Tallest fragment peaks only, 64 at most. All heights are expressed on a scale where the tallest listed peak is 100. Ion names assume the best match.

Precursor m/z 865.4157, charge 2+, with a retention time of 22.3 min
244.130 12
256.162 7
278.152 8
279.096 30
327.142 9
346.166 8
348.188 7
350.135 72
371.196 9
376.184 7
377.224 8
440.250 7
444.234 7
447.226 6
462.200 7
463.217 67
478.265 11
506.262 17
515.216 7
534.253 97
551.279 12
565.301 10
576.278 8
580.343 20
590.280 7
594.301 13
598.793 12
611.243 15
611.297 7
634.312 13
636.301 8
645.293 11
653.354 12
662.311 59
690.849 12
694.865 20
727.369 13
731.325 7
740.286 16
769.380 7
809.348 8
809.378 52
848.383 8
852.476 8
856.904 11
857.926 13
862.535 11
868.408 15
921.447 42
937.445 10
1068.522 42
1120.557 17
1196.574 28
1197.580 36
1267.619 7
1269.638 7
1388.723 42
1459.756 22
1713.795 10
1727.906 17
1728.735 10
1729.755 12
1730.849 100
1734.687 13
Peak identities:
278.152 y2
377.224 y3
478.265 y4
565.301 y5
921.447 y9
1068.522 y10
1196.574 y11
598.793 y11(2+)
1267.619 y12
634.312 y12(2+)
690.849 y13(2+)
279.096 b2
350.135 b3
463.217 b4
534.253 b5
662.311 b6
809.378 b7
590.280 y11-17(2+)
645.293 b6-17
848.383 b8-18
506.262 a5
856.904 p-17(2+)
256.162 int(ALA)
348.188 int(YAL)
1197.580 y11 isotope
Match: DYALAQFGPMASTVMK (confidence 0.99)
Theoretical neutral mass: 1728.8215 Da; Precursor error: -2.7 ppm; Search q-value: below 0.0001; Protein match: Uncharacterized protein (Amuc_0118, B2ULR9); Residues: 61-76; Taxon: Akkermansia muciniphila; Observed mass: 1728.817 Da

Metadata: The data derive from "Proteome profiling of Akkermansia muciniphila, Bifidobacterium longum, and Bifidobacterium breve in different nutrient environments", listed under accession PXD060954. This one is from Akkermansia muciniphila ATCC BAA-835. Recorded for this sample: strain: ATCC BAA-835; treatment: monoculture; medium: BHI base medium; material: cell pellet; time: 24 h. Proteolysis: trypsin. MS used: timsTOF Pro.